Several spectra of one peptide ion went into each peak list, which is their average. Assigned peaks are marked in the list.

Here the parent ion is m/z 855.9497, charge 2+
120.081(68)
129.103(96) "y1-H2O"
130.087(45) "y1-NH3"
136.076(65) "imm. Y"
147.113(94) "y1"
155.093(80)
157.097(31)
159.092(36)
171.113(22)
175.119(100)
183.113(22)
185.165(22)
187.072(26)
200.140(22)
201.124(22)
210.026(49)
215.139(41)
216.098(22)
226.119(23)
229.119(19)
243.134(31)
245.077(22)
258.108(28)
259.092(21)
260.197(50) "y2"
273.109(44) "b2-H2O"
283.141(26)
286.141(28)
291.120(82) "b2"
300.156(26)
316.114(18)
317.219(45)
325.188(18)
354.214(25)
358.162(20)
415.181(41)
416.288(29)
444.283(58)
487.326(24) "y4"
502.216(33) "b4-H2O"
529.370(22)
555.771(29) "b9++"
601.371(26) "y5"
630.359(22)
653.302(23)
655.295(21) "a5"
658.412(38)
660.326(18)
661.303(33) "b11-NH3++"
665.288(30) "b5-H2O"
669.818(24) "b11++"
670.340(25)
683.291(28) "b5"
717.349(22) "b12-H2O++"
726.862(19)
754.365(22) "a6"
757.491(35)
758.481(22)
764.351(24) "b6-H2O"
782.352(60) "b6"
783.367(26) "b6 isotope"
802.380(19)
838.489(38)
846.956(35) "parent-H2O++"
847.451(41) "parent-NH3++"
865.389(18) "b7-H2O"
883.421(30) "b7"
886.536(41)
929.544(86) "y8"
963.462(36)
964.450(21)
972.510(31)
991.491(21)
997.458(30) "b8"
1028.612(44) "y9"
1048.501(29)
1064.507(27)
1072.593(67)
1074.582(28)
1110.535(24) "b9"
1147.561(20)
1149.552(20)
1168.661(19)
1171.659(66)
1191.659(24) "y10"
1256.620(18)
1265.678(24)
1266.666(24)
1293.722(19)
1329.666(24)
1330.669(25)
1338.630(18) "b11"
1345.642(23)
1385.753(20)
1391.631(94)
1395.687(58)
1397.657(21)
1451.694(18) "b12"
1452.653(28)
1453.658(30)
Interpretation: HH(+15.99)QTYVTNLNNLIK [fair, 65%]; H(+15.99)HQTYVTNLNNLIK [speculative, 30%]
Protein match: Superoxide dismutase [Fe] (sodB, P0AGD3) | Residues: 31-44 | Organism: Escherichia coli

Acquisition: Source species: Escherichia coli. Ion dissociation was performed by HCD.